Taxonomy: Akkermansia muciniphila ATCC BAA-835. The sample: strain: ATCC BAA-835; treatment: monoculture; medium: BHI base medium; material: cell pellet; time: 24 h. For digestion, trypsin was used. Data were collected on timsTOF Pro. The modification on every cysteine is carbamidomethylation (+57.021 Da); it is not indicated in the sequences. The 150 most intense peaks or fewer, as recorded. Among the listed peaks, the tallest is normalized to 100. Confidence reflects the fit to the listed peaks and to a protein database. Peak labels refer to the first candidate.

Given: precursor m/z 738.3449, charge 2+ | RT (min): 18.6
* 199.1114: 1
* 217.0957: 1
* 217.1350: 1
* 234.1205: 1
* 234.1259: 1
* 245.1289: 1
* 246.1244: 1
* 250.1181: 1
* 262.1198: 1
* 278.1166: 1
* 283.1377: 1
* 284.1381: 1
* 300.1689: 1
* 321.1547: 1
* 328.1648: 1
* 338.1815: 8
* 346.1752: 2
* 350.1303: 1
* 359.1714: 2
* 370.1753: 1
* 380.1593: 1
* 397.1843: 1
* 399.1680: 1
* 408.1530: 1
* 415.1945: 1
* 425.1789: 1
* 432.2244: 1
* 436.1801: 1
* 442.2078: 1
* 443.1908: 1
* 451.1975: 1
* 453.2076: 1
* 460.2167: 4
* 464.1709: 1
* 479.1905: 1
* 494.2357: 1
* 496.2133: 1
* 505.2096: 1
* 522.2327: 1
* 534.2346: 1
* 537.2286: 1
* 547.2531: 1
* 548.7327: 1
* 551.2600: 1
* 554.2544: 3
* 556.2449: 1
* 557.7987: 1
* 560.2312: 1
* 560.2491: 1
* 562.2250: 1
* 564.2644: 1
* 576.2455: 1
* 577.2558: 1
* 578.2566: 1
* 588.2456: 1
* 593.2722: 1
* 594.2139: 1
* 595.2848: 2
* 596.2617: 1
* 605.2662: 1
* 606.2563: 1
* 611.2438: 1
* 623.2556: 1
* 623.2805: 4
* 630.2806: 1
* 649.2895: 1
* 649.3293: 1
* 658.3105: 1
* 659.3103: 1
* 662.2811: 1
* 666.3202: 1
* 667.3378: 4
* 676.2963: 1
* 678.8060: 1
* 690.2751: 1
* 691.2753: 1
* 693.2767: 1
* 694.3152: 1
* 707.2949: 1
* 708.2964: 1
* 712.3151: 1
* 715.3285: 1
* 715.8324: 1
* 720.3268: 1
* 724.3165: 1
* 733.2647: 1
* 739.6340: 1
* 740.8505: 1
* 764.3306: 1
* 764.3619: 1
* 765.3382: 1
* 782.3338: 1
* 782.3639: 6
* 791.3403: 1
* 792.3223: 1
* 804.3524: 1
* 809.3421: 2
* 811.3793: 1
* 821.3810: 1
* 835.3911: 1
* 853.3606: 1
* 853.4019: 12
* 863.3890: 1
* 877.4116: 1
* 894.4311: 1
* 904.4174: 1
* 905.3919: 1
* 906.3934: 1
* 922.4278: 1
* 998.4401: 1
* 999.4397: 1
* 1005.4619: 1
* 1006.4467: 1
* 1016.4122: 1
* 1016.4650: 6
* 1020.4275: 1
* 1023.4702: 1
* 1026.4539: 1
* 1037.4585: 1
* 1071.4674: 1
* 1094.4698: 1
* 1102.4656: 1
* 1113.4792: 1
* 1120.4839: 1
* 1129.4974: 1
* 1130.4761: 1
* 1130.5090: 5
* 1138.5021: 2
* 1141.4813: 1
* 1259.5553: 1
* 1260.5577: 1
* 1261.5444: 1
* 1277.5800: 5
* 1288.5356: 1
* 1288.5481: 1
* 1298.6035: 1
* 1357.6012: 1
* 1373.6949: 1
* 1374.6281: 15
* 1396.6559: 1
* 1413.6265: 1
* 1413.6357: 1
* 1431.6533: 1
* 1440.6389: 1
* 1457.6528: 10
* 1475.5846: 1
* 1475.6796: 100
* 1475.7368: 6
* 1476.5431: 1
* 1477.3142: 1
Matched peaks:
338.1815: y2 +YR
453.2076: y3 +D
554.2544: y4 +T
667.3378: y5 +L
782.3639: y6 +D
853.4019: y7 +A
1016.4650: y8 +Y
1130.5090: y9 +N
1277.5800: y10 +F
1374.6281: y11 +P
346.1752: b3 +TPF
460.2167: b4 +N
623.2805: b5 +Y
694.3152: b6 +A
809.3421: b7 +D
922.4278: b8 +L
1023.4702: b9 +T
1138.5021: b10 +D
321.1547: y2-NH3
436.1801: y3-NH3
537.2286: y4-NH3
649.3293: y5-H2O
764.3619: y6-H2O
835.3911: y7-H2O
1113.4792: y9-NH3
1259.5553: y10-H2O
1260.5577: y10-NH3
630.2806: y10-H2O^2
1357.6012: y11-NH3
678.8060: y11-H2O^2
328.1648: b3-H2O
442.2078: b4-H2O
443.1908: b4-NH3
605.2662: b5-H2O
606.2563: b5-NH3
791.3403: b7-H2O
792.3223: b7-NH3
904.4174: b8-H2O
1005.4619: b9-H2O
1006.4467: b9-NH3
1120.4839: b10-H2O
432.2244: a4
595.2848: a5
666.3202: a6
894.4311: a8
1475.6796: p
217.1350: int. PF-CO
245.1289: int. PF
262.1198: int. FN
359.1714: int. PFN
425.1789: int. FNY
522.2327: int. PFNY
593.2722: int. PFNYA
708.2964: int. PFNYAD
Peptide call: TPFNYADLTDYR
Chance of being right: 0.99
Mods: none | Molecular formula: C67H94N16O22 | Calculated monoisotopic mass: 1474.6729 Da | Precursor mass error: +1.6 ppm | Bonds covered: 10 of 11 | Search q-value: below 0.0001 | Measured neutral mass: 1474.675 Da